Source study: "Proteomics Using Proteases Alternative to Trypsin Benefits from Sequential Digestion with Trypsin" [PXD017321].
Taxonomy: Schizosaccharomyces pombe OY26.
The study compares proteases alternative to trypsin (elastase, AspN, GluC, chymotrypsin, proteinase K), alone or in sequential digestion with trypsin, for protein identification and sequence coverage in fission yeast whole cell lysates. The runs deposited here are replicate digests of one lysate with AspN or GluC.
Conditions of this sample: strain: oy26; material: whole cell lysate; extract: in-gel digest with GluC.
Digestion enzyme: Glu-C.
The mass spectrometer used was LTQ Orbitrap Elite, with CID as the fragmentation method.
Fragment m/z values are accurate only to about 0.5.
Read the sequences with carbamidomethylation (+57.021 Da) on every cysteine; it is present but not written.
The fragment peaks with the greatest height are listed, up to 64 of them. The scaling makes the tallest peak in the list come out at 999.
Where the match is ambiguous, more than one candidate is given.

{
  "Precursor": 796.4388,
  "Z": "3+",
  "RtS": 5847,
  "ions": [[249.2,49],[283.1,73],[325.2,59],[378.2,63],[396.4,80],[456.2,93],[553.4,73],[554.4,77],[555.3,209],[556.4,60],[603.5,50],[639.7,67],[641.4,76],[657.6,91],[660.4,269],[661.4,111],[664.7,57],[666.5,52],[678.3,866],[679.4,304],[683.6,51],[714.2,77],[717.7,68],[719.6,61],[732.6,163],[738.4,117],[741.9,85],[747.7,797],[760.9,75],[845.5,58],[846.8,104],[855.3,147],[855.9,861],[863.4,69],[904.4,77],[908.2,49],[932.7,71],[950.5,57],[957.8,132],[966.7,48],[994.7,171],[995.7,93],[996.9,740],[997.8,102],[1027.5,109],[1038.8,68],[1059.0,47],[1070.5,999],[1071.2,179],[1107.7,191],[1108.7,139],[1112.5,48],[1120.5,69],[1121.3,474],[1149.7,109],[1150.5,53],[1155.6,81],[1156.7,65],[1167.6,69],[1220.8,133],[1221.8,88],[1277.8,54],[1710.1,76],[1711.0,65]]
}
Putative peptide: SAIALVKPTILLGCSGQPGKFTE, probability 99%
Measured neutral mass: 2386.295 Da
Order not shown by the fragments: S1-I3, A4-L5, P8-I10, G16-Q17, P18-G19
Marked peaks: 249.2 (y2) | 325.2 (b4-H2O) | 378.2 (y3-H2O) | 396.4 (y3) | 456.2 (b5) | 554.4 (b11 2+) | 555.3 (b6) | 556.4 (b6 13C) | 660.4 (y6-H2O) | 661.4 (y6-H2O 13C) | 666.5 (b7-NH3) | 678.3 (y6) | 679.4 (y6 13C) | 683.6 (b7) | 719.6 (b14 2+) | 747.7 (b22 3+) | 846.8 (b17-H2O 2+) | 855.9 (b17 2+) | 863.4 (y8) | 932.7 (b19 2+) | 950.5 (y9) | 957.8 (y18-H2O 2+) | 994.7 (b10) | 995.7 (b10 13C) | 996.9 (b20 2+) | 1059.0 (y20 2+) | 1070.5 (b21 2+) | 1107.7 (b11) | 1108.7 (b11 13C) | 1120.5 (b22 2+) | 1167.6 (y11) | 1220.8 (b12) | 1221.8 (b12 13C) | 1277.8 (b13) | 1710.1 (b17) | 1711.0 (b17 13C)